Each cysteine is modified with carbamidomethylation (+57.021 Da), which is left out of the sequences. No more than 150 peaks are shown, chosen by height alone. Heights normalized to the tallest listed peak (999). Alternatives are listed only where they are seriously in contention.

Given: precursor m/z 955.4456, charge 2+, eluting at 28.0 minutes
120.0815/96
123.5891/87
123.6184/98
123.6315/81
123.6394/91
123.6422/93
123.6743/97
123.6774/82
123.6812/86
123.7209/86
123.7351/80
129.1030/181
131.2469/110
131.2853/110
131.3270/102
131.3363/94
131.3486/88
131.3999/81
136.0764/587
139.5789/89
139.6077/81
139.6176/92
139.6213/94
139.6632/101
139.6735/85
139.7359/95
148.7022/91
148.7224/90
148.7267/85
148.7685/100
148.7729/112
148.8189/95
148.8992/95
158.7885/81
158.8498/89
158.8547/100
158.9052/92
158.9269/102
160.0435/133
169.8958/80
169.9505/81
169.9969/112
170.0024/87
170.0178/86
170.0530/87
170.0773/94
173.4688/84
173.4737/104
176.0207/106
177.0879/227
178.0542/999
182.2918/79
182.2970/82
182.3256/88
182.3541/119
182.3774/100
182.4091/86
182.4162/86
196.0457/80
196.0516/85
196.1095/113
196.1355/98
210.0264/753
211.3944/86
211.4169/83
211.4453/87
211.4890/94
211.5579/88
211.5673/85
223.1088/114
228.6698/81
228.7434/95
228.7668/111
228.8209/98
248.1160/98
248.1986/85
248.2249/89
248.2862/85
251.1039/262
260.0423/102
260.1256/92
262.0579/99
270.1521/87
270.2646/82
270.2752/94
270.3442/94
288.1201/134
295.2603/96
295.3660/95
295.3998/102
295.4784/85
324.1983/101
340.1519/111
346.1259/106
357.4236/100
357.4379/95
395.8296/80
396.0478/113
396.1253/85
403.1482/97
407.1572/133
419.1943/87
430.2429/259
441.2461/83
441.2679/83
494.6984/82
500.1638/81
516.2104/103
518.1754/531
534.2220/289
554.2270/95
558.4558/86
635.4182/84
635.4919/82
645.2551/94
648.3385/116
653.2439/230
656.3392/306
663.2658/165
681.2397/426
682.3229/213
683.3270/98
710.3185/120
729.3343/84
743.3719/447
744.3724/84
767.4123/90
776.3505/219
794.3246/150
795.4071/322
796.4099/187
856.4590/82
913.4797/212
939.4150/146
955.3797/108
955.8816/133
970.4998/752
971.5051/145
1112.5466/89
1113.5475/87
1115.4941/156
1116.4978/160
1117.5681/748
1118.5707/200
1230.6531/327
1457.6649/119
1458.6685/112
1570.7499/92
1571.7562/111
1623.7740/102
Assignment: IKQDYFPGYTDELYSA (likely, 80%); else none of these (unlikely, 20%)
Interpreted peaks: 136.0764 -> imm. Y | 795.4071 -> b6 | 177.0879 -> y2 | 796.4099 -> b6 isotope | 1116.4978 -> y10 isotope | 1115.4941 -> y10 | 1457.6649 -> b12 | 648.3385 -> b5 | 1458.6685 -> b12 isotope | 1571.7562 -> b13 isotope | 340.1519 -> y3 | 120.0815 -> imm. F | 1570.7499 -> b13 | 767.4123 -> a6 | 1112.5466 -> b9 | 1113.5475 -> b9 isotope | 729.3343 -> b12++

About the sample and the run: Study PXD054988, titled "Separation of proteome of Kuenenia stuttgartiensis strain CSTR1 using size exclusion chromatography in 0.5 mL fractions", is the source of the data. The sample comes from Candidatus Kuenenia stuttgartensis. The peptides come from proteins digested with trypsin. Fragmentation by HCD; spectra measured on Orbitrap Fusion.